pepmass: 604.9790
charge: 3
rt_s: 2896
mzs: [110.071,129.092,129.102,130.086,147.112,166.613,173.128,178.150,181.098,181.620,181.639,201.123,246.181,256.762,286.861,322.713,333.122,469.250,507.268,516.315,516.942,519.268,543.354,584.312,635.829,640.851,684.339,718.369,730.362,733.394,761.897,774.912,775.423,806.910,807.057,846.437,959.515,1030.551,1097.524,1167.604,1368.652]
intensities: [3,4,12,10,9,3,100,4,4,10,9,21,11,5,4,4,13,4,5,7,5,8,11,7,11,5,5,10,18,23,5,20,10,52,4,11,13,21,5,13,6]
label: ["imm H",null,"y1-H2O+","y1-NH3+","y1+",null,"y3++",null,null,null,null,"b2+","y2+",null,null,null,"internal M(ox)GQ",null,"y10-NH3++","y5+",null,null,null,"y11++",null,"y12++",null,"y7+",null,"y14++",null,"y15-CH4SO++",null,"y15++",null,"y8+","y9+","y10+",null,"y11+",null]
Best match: TVM(ox)GQIHAIQSDGNVVK
Certainty: confident
PTMs: oxidation on M3
Chemical formula: C76H129N23O26S
Monoisotopic mass: 1811.9200 Da
Mass error: -2.7 ppm
Cleavages seen: 12 of 16
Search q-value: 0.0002
Order taken from the database: T1-V2, G4-Q5, S11-D12, G13-N14

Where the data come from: Origin (species): Arabidopsis thaliana. Protease: trypsin. Fragmentation by HCD; spectra measured on Orbitrap Fusion.